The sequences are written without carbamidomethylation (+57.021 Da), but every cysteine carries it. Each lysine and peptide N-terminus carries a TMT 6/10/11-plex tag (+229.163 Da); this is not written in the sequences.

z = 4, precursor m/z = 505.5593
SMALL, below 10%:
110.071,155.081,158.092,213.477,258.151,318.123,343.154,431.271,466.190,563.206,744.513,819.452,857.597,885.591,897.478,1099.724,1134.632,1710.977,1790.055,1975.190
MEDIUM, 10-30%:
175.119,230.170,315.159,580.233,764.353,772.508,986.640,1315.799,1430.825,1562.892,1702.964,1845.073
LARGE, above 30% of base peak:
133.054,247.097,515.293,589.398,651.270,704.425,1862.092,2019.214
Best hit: ANKITITN[Deamidated]DKGR 0.99
Monoisotopic mass: 2018.2093 Da | Matched intensity: 41% | Bonds covered: 8 of 11 | Order not shown by the fragments: A1-K3, K10-G11
What each peak is:
158.092  y(1)-17
175.119  y(1)
230.170  cleaved tag
589.398  y(3)
704.425  y(4)
744.513  a(3)
772.508  b(3)
819.452  y(5)
857.597  a(4)
885.591  b(4)
986.640  b(5)
1099.724  b(6)
1134.632  y(8)
1315.799  b(8)
1430.825  b(9)
2019.214  precursor

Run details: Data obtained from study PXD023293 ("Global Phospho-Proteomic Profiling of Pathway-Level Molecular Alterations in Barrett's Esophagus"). The analysed material came from Homo sapiens. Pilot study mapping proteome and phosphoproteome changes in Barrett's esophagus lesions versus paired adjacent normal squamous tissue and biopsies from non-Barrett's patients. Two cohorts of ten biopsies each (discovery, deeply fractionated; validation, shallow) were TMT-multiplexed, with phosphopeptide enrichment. Conditions of this sample: material: esophageal biopsy; multiplexed: Barrett's esophagus, paired adjacent normal and non-Barrett's control biopsies. For digestion, trypsin was used. Note that the instrument was Q Exactive HF-X. Peaks come from MaxQuant's processed lists, in which most multiply charged fragments are given as 1+.